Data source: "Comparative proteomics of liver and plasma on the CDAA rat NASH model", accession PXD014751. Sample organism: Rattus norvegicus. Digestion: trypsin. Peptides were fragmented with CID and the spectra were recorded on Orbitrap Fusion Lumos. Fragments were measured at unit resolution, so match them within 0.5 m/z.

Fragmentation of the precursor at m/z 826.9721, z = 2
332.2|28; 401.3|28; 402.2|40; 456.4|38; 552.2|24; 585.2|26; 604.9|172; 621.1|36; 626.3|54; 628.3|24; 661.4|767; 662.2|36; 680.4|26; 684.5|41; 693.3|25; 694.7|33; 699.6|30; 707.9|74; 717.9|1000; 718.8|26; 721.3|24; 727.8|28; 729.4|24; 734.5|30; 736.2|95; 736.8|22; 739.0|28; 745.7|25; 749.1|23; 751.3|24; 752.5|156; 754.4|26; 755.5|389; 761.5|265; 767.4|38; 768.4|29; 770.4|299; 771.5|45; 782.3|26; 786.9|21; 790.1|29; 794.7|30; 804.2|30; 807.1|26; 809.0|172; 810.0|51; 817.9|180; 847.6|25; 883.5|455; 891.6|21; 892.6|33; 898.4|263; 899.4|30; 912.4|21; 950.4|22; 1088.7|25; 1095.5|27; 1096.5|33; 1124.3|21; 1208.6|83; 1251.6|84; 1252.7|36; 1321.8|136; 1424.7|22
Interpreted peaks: y3 at 332.2; y7 at 770.4; y8 at 898.4; b2 at 401.3; b4 at 585.2; b6 at 755.5; b7 at 883.5; b9 at 1095.5; b10 at 1208.6; b11 at 1321.8; y7-H2O at 752.5; precursor-H2O 2+ at 817.9; y7 13C at 771.5; y8 13C at 899.4
Suggested sequence: (+229.16)-GNPSGIQPDLLISL
Probability: 0.99
Could also be: -
Modified residues: a TMT 6/10/11-plex tag on the N-terminus; Formula: C71[13C]4H126N17[15N]O23; Mass error: -3.1 ppm; Matched intensity: 36%; Cleavages seen: 7 of 13; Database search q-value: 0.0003; Residues whose order the peaks leave open: G1-N2, P3-S4, G5-I6, P8-D9, I12-L14